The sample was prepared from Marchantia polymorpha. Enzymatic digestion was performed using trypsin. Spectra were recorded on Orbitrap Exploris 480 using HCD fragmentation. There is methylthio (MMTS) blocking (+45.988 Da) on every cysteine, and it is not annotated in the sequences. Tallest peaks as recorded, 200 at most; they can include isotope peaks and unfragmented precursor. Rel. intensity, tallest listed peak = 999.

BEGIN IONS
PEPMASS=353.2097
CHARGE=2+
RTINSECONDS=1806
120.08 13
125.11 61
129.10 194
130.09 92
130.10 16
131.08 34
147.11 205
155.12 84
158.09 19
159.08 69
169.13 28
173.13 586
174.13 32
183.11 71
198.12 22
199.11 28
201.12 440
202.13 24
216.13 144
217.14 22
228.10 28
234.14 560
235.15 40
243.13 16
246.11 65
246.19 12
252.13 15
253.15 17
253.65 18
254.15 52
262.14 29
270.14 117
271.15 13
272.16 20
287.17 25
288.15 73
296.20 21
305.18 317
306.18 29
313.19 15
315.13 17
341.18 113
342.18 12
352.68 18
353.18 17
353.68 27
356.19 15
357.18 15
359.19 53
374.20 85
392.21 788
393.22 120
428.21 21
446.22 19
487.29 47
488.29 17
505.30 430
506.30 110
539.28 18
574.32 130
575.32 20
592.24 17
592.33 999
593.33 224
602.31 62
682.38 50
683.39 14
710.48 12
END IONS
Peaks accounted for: 147.11 y1+, 234.14 y2+, 305.18 y3+, 392.21 y4+, 505.30 y5+, 253.15 y5++, 592.33 y6+, 201.12 b2+, 129.10 y1-H2O+, 130.09 y1-NH3+, 216.13 y2-H2O+, 287.17 y3-H2O+, 288.15 y3-NH3+, 374.20 y4-H2O+, 487.29 y5-H2O+, 574.32 y6-H2O+, 183.11 b2-H2O+, 296.20 b3-H2O+, 173.13 a2+, 131.08 int(SA-CO), 159.08 int(SA), 228.10 int(SAS-H2O), 246.11 int(SAS), 254.15 int(ISA-H2O), 272.16 int(ISA), 359.19 int(SISA), 130.10 y1-H2O+ M+1, 174.13 a2+ M+1, 202.13 b2+ M+1, 217.14 y2-H2O+ M+1, 235.15 y2+ M+1, 306.18 y3+ M+1, 393.22 y4+ M+1, 488.29 y5-H2O+ M+1, 506.30 y5+ M+1, 575.32 y6-H2O+ M+1, 593.33 y6+ M+1
Candidate: LSISASK (0.99)
Mods: none | Monoisotopic mass: 704.4069 Da | Intensity explained: 87% | Cleavages seen: 6 of 6 | Observed mass: 704.405 Da | Residues the ladder does not order: none